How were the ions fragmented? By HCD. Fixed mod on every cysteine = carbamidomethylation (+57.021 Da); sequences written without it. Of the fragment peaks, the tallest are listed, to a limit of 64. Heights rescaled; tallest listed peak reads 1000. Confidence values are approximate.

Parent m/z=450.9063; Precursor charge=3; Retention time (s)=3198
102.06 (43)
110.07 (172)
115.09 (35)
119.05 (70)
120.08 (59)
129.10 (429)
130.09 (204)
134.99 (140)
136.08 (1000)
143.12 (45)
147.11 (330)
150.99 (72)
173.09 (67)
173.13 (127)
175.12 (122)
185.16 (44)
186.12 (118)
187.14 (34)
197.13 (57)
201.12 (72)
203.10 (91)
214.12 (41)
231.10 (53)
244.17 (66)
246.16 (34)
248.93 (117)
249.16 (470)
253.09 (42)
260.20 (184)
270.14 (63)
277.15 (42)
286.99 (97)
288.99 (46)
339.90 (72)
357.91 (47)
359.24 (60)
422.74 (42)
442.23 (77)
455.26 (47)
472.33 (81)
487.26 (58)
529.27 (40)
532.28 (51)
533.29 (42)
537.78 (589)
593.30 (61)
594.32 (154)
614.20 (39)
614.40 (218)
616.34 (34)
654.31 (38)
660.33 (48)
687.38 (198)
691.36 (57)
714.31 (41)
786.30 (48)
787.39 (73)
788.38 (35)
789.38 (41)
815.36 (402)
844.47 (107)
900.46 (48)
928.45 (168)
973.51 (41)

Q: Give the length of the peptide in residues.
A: It has 11 residues.

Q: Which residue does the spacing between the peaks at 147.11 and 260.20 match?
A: They sit 113.09 apart, and that matches leucine or isoleucine (L/I) (residue mass 113.08).

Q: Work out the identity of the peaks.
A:
* 147.11 = y1
* 260.20 = y2
* 844.47 = y7
* 422.74 = y7²⁺
* 973.51 = y8
* 487.26 = y8²⁺
* 537.78 = y9²⁺
* 594.32 = y10²⁺
* 277.15 = b2
* 129.10 = y1-H2O
* 130.09 = y1-NH3
* 529.27 = y9-NH3²⁺
* 249.16 = a2
* 203.10 = internal TE-CO
* 231.10 = internal TE
* 102.06 = E immonium
* 136.08 = Y immonium

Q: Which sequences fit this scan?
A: YITENNRAEIK
Confidence: confident

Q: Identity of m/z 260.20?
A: The ion at m/z 260.20 is y2, corresponding to the last 2 residues (IK), charge 1+.

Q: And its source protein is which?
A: Engulfment and cell motility protein 3 (ELMO3, Q96BJ8), residues 60 to 70.